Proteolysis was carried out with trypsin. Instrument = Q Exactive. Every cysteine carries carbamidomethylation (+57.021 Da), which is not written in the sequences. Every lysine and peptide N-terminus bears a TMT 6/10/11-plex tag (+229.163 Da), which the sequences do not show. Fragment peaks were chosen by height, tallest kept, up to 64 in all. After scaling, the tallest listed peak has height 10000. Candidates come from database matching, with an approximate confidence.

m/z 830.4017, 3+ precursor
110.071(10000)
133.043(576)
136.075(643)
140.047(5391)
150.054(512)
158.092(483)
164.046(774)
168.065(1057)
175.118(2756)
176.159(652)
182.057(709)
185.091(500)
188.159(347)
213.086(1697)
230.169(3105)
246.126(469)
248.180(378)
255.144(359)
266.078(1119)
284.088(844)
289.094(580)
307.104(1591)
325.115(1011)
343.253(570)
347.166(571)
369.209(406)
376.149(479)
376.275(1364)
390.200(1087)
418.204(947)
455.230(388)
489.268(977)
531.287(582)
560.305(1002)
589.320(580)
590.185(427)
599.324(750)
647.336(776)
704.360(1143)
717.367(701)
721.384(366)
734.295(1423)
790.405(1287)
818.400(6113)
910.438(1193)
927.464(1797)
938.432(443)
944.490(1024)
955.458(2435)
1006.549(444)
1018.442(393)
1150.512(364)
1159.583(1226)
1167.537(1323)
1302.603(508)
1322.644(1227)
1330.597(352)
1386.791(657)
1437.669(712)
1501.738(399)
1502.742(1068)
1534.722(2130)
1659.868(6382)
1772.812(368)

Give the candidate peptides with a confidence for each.
CVASGNHPDYSQINWLAGDR [99%]

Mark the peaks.
110.071: immonium H, 133.043: immonium C(cam), 136.075: immonium Y, 158.092: y1-NH3+, 175.118: y1+, 185.091: internal PD-CO, 213.086: internal PD, 230.169: intact tag, 347.166: y3+, 376.149: internal PDY, 390.200: b1+, 418.204: y4+, 489.268: b2+, 531.287: y5+, 560.305: b3+, 647.336: b4+, 704.360: b5+, 717.367: y6+, 790.405: a6+, 818.400: b6+, 927.464: y8-NH3+, 938.432: b7-NH3+, 944.490: y8+, 955.458: b7+, 1150.512: b9-NH3+, 1159.583: y10+, 1167.537: b9+, 1302.603: a10+, 1322.644: y11+, 1330.597: b10+, 1437.669: y12+, 1534.722: y13+, 1772.812: b14+